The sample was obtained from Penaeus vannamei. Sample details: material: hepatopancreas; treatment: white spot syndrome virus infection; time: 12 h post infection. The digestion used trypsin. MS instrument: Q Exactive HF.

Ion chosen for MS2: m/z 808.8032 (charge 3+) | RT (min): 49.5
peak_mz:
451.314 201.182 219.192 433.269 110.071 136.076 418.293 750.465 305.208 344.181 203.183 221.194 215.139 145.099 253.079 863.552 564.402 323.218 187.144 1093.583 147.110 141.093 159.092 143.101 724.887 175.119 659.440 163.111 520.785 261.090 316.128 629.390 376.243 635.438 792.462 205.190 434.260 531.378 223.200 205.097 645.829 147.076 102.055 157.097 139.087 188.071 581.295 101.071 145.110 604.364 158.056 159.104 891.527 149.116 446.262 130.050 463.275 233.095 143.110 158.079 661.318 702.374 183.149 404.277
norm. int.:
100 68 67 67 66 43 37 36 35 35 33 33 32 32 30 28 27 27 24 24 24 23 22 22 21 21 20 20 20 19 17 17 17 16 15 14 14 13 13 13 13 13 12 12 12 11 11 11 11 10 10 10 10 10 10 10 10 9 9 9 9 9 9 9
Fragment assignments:
m/z 451.314: y1 +K[+304.2054]
m/z 564.402: y2 +I
m/z 635.438: y3 +A
m/z 750.465: y4 +N[+0.9840]
m/z 863.552: y5 +I
m/z 433.269: b1 +[+304.2054]-Q
m/z 629.390: b3 +PV
m/z 792.462: b4 +Y
m/z 891.527: b5 +V
m/z 1093.583: b7 +SD
m/z 661.318: int(PVYVSD)
m/z 101.071: immonium Q
m/z 136.076: immonium Y
Top candidate: [+304.2054]-QPVYVSDVAQGIIN[+0.9840]AIK[+304.2054]
Estimated probability: 0.99
Elemental formula: C96[13C]14H182N26[15N]2O32
Monoisotopic mass: 2423.3885 Da
Matched intensity: 28%
Bonds covered: 10 of 16
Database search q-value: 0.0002
Source protein: NADH dehydrogenase [ubiquinone] 1 alpha subcomplex subunit 9, mitochondrial (C7M84_011273, A0A3R7NYM0)
Organism: Penaeus vannamei
Precursor neutral mass: 2423.388 Da